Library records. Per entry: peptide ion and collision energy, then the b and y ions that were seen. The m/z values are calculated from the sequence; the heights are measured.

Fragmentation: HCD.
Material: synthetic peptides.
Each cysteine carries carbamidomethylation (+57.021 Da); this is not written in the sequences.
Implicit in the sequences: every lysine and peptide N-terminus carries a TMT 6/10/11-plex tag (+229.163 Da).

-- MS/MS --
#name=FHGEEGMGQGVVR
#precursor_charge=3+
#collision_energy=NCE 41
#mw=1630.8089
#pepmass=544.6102
Product m/z|Relative|assignment
175.119|0.48|y1
257.652|1.00|b2^2+
274.187|0.12|y2
286.163|0.56|b3^2+
350.684|0.44|b4^2+
373.256|0.05|y3
377.239|0.74|b1
402.213|0.02|y8^2+
415.206|0.13|b5^2+
430.277|0.36|y4
443.716|0.37|b6^2+
509.237|0.01|b7^2+
514.298|0.36|b2
537.747|0.02|b8^2+
558.336|0.13|y5
571.319|0.27|b3
615.357|0.66|y6
700.362|0.15|b4
746.398|0.14|y7
803.419|0.31|y8
829.404|0.07|b5
886.426|0.14|b6
932.462|0.14|y9
1061.504|0.03|y10
1118.526|0.03|y11

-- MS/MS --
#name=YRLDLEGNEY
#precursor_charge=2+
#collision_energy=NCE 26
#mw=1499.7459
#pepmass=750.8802
Product m/z|Relative|assignment
182.081|0.06|y1
311.124|0.03|y2
393.234|0.02|b1
425.167|0.02|y3
445.768|0.04|b5^2+
482.188|0.02|y4
510.290|0.33|b6^2+
538.801|0.06|b7^2+
549.335|0.02|b2
595.822|0.24|b8^2+
611.231|0.02|y5
660.343|1.00|b9^2+
662.419|0.03|b3
724.315|0.09|y6
777.446|0.29|b4
890.530|0.04|b5
1019.572|0.09|b6
1076.594|0.07|b7
1108.527|0.02|y9
1190.637|0.11|b8
1319.679|0.05|b9

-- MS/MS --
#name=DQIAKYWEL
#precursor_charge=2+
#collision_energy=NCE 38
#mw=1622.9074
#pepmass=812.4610
Product m/z|Relative|assignment
345.197|0.87|b1
473.256|0.75|b2
507.821|1.00|b5^2+
586.340|0.58|b3
589.353|0.99|b6^2+
657.377|0.51|b4
682.392|0.55|b7^2+
746.914|0.90|b8^2+
967.545|0.22|y5
1014.635|0.09|b5
1038.582|0.33|y6
1151.666|0.12|y7
1177.698|0.06|b6
1279.725|0.13|y8